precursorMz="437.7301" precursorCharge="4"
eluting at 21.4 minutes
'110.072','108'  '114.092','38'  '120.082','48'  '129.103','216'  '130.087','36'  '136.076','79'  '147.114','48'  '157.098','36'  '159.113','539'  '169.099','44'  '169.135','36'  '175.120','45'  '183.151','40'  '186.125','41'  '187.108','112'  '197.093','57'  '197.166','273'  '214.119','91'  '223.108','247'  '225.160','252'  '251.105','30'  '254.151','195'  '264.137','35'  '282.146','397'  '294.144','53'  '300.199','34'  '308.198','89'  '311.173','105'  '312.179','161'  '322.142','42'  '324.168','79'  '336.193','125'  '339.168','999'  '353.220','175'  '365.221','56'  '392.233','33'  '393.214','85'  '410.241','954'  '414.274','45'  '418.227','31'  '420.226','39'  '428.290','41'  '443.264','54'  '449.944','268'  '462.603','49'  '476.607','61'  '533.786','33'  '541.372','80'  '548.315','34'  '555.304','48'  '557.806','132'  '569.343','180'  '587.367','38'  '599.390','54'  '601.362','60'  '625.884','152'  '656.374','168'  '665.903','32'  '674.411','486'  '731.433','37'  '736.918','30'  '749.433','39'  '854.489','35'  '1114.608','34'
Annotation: y1 +R (175.120); y2 +H (312.179); y4 +KD (555.304); y7 +SLV (854.489); y9 +PY (1114.608); y9 2+ (557.806); b2 +SY (251.105); a2 (223.108); Imm-H (110.072); Imm-F (120.082); Imm-Y (136.076)
Top hit: SYVFHPYSLVKDHR [good, 90%]
Modified residues: none; Elemental formula: C82H118N22O21; Calculated mass: 1746.8842 Da; Error: +4.1 ppm; Explained intensity: 12%; Bonds covered: 6 of 13; Precursor neutral mass: 1746.891 Da
Likely co-fragmented peptide: SKIVIIGGVAAGPK/3 at m/z 437.28, with y1 (147.114); b4 (428.290); y5 (443.264); b5 (541.372); y8 (656.374)

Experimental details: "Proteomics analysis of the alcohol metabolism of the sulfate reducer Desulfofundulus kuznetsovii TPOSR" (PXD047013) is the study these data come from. Sample organism: Desulfofundulus sp. TPOSR. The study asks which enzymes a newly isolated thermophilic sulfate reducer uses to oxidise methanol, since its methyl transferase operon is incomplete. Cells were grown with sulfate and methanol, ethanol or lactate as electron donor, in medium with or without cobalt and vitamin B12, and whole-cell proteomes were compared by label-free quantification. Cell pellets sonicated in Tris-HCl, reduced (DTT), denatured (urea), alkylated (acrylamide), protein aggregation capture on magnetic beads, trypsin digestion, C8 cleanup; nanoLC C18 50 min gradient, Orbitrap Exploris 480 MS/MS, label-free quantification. Sample conditions: strain: TPOSR (DSM 110707); genome: GCF_011393055.1; material: cells; treatment: lactate (20 mM) as electron donor; time: mid-exponential phase. The protease used was trypsin. Which instrument and fragmentation? Orbitrap Exploris 480 and HCD.